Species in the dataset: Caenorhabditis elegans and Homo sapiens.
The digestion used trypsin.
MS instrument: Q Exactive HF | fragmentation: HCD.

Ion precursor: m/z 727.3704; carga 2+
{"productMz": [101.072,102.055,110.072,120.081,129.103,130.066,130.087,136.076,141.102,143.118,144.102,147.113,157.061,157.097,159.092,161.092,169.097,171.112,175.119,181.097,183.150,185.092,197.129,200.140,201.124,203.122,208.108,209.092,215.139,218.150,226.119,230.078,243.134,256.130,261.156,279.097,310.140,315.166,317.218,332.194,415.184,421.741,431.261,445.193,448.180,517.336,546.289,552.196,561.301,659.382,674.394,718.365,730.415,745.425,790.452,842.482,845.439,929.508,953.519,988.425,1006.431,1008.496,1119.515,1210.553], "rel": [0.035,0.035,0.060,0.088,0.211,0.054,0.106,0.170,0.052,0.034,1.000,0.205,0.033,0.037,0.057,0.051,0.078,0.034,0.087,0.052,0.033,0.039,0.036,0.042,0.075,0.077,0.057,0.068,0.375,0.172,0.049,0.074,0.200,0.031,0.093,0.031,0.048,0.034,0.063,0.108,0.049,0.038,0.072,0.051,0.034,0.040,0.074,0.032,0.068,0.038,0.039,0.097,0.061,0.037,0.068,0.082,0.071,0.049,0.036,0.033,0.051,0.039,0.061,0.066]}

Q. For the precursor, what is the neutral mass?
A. 1452.726 Da [(m/z − 1.00728) × 2].

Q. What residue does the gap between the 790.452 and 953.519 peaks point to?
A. The gap is 163.067, which matches tyrosine (Y), residue mass 163.063.

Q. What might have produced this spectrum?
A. {"QPTSSYSWSLVAK": "almost certain, 99%"}

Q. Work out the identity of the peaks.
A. 129.103 -> y1-H2O, 147.113 -> y1, 218.150 -> y2, 136.076 -> imm. Y, 130.087 -> y1-NH3, 718.365 -> parent-H2O++, 201.124 -> y2-NH3, 209.092 -> b2-NH3, 790.452 -> y7, 317.218 -> y3, 1119.515 -> b10-H2O, 159.092 -> imm. W, 208.108 -> b2-H2O, 1006.431 -> b9-H2O, 226.119 -> b2, 310.140 -> b3-NH3, 200.140 -> y2-H2O, 517.336 -> y5, 953.519 -> y8, 101.072 -> a1

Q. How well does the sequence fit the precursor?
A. The theoretical value, m/z 727.3697, yields a relative error of +0.9 ppm.

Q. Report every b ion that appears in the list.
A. b2.